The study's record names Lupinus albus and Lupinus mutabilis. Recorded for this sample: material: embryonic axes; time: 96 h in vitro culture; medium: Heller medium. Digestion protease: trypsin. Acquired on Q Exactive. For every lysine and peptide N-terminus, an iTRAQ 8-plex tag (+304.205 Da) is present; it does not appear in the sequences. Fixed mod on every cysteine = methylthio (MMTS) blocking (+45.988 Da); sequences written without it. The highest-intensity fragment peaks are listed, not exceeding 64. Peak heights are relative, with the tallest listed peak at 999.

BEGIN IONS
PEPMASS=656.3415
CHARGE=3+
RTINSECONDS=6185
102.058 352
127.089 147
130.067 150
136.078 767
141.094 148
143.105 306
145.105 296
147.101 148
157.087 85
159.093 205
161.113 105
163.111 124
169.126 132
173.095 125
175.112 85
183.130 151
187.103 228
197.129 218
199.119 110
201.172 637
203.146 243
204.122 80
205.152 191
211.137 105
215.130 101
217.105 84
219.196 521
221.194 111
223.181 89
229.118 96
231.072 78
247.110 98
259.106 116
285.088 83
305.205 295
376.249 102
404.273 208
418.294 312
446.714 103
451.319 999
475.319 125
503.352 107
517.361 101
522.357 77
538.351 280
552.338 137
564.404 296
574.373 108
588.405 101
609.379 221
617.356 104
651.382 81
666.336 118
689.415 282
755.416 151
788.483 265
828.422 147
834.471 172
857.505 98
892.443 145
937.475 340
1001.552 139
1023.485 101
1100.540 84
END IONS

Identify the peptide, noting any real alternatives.
LVGDVCYEEASK - secure

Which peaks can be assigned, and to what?
136.078 = imm. Y, 418.294 = b1, 451.319 = y1, 517.361 = b2, 538.351 = y2, 609.379 = y3, 689.415 = b4, 788.483 = b5, 937.475 = b6, 1100.540 = b7

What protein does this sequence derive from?
Putative methylenetetrahydrofolate dehydrogenase (NADP(+)), Methenyltetrahydrofolate cyclohydrolase (Lalb_Chr04g0256731, A0A6A4QPV7, Lupinus albus), residues 318 to 329; number of other genes with the same peptide: 1.

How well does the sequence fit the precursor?
By calculation the m/z is 656.3406, which means an error of +1.3 ppm.

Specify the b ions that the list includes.
b1, b2, b4, b5, b6 and b7.

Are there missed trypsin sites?
Zero missed sites.